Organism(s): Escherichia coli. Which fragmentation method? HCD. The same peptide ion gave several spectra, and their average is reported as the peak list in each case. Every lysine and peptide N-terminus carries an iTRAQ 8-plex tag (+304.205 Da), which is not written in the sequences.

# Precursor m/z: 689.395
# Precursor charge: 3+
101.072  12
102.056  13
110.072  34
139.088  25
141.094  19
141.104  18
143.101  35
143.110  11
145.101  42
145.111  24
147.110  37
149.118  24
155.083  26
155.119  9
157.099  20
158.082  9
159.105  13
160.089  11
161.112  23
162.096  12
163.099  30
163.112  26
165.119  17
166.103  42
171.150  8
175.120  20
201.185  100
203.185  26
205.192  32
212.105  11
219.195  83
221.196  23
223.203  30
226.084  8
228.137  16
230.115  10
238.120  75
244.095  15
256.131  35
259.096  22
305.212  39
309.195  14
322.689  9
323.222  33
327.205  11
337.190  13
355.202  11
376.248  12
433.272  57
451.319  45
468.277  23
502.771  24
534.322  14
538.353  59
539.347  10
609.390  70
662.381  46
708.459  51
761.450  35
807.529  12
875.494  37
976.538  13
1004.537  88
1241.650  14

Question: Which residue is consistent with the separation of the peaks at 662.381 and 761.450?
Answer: The interval measures 99.069 and matches valine (V), residue mass 99.068.

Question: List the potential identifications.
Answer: QTQVNEPGTVVASK (99%)

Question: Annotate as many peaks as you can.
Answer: 1004.537 (b6), 238.120 (int PGT-H2O), 609.390 (y3), 538.353 (y2), 433.272 (b1), 708.459 (y4), 662.381 (b3), 451.319 (y1), 305.212 (whole tag), 875.494 (b5), 256.131 (int PGT), 761.450 (b4), 1241.650 (b9-H2O), 534.322 (b2), 976.538 (a6), 102.056 (Imm-E), 807.529 (y5), 101.072 (Imm-Q), 355.202 (int PGTV), 539.347 (y2 isotope)

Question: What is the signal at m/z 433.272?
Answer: m/z 433.272: b1, the first residue (Q), charge 1+.

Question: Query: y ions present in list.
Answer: y1, y2, y3, y4 and y5.